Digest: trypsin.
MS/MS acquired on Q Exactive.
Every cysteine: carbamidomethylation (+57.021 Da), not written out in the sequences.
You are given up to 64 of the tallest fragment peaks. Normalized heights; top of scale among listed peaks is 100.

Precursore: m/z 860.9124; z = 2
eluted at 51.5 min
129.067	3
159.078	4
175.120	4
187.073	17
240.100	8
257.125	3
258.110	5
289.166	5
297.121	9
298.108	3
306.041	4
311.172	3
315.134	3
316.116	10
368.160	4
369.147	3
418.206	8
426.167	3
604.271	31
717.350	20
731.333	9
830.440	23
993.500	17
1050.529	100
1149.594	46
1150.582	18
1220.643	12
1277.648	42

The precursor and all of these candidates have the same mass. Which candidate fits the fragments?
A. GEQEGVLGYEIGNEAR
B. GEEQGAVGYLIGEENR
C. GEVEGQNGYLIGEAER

Option B: GEEQGAVGYLIGEENR.

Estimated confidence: 99%
Interpreted peaks:
| m/z | ion |
|---|---|
| 175.120 | y1 |
| 289.166 | y2 |
| 418.206 | y3 |
| 604.271 | y5 |
| 717.350 | y6 |
| 830.440 | y7 |
| 993.500 | y8 |
| 1050.529 | y9 |
| 1149.594 | y10 |
| 1220.643 | y11 |
| 1277.648 | y12 |
| 187.073 | b2 |
| 316.116 | b3 |
| 298.108 | b3-H2O |
| 426.167 | b4-H2O |
| 159.078 | a2 |
| 129.067 | internal GA |
| 240.100 | internal EQ-H2O |
| 257.125 | internal QGA |
| 258.110 | internal EQ |
| 297.121 | internal EQG-H2O |
| 315.134 | internal EQG |